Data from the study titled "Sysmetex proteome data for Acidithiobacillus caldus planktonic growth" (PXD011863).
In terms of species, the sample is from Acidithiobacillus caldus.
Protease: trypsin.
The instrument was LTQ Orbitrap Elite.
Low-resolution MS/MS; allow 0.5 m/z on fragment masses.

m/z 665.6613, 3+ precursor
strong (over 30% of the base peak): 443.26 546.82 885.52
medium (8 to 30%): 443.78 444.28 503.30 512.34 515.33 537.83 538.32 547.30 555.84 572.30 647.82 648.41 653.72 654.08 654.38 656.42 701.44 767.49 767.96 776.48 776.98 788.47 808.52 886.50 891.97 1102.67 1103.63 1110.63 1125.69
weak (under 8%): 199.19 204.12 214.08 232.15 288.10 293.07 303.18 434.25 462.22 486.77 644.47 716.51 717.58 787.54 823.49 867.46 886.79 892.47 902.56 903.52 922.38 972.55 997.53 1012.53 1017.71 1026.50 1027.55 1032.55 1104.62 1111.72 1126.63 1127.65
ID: QLTHGSAINTSPSWAPDGR (prob. 99%)
Modified residues: none; Error: +0.7 ppm; Explained intensity: 59%; Bonds covered: 8 of 18; Residues the ladder does not order: Q1-I8, N9-T10, P16-D17, G18-R19
Ions assigned:
232.15 → y2
444.28 → y4
515.33 → y5
701.44 → y6
788.47 → y7
885.52 → y8
443.26 → y8²⁺
972.55 → y9
486.77 → y9²⁺
808.52 → b8
512.34 → b10²⁺
1110.63 → b11
555.84 → b11²⁺
647.82 → b13²⁺
776.48 → b15²⁺
867.46 → y8-H2O
503.30 → b10-H2O²⁺
546.82 → b11-H2O²⁺
767.49 → b15-H2O²⁺
886.50 → y8+i
1111.72 → b11+i